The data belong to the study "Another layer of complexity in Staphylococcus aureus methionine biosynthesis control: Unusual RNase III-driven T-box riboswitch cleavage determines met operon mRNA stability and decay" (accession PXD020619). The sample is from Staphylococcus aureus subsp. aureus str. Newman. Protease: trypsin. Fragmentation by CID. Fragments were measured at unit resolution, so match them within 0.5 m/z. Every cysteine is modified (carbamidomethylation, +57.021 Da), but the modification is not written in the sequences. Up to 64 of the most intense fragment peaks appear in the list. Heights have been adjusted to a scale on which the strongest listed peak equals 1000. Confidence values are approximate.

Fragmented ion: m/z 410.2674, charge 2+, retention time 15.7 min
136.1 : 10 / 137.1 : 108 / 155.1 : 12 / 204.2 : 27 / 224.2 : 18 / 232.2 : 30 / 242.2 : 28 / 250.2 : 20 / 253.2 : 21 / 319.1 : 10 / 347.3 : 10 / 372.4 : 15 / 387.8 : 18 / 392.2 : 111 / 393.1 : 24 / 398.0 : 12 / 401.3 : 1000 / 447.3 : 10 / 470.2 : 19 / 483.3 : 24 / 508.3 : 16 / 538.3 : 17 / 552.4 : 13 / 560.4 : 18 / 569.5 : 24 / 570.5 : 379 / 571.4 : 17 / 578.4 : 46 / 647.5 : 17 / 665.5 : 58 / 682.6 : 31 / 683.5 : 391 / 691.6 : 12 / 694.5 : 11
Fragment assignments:
y1-H2O 137.1
b2-H2O 232.2
y2 242.2
precursor-H2O²⁺ 401.3
y5 483.3
y6 570.5
y6 13C 571.4
b6 578.4
y7 683.5
Top candidate: K(+8)LSGAISK(+8) - almost certain, 99%
Modifications: a heavy SILAC label on K1 and a heavy SILAC label on K8; Share of listed intensity explained: 79%; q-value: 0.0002; Taxon: Staphylococcus aureus; Observed mass: 818.520 Da; Stretches of unproven order: G4-I6, S7-K8